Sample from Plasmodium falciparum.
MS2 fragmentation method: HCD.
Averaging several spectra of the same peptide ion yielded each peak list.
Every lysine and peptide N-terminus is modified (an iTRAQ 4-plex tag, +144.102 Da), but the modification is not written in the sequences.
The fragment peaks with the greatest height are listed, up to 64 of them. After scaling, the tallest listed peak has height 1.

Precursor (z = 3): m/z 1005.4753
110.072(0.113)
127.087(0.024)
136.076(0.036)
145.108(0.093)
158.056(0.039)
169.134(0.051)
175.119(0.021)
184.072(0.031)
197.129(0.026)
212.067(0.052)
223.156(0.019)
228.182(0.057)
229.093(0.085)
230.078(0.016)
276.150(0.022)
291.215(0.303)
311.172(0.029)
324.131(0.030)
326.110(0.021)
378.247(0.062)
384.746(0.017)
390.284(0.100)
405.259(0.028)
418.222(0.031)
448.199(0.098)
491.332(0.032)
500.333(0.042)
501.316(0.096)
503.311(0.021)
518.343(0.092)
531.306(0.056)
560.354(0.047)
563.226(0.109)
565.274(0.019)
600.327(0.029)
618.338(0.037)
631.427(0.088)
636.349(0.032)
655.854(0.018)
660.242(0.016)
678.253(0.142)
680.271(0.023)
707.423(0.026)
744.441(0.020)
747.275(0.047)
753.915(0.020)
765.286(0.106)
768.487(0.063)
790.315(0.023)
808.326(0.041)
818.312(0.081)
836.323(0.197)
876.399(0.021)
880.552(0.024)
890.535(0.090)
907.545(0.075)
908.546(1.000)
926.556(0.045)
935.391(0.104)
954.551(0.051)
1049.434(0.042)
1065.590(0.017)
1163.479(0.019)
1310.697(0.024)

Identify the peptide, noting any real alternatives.
MGDDDSAVNNNGSSPVNNQGEHIQVK (prob. 99%)

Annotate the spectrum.
291.215  y1
390.284  y2
518.343  y3
631.427  y4
768.487  y5
384.746  y5++
954.551  y7
1310.697  y10
655.854  y10++
753.915  y12++
276.150  b1
448.199  b3
563.226  b4
678.253  b5
765.286  b6
836.323  b7
935.391  b8
1049.434  b9
1163.479  b10
500.333  y3-H2O
501.316  y3-NH3
1065.590  y8-NH3
660.242  b5-H2O
747.275  b6-H2O
818.312  b7-H2O
808.326  a7
169.134  int(PV-CO)
197.129  int(PV)
229.093  int(NN)
311.172  int(PVN)
324.131  int(GEH)
110.072  imm. H
145.108  intact tag

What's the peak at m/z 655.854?
You are looking at y10++ at m/z 655.854, which corresponds to the last 10 residues (NNQGEHIQVK), charge 2+.

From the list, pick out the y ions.
y1, y2, y3, y4, y5, y7, y10 and y12.

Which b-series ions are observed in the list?
b1, b3, b4, b5, b6, b7, b8, b9 and b10.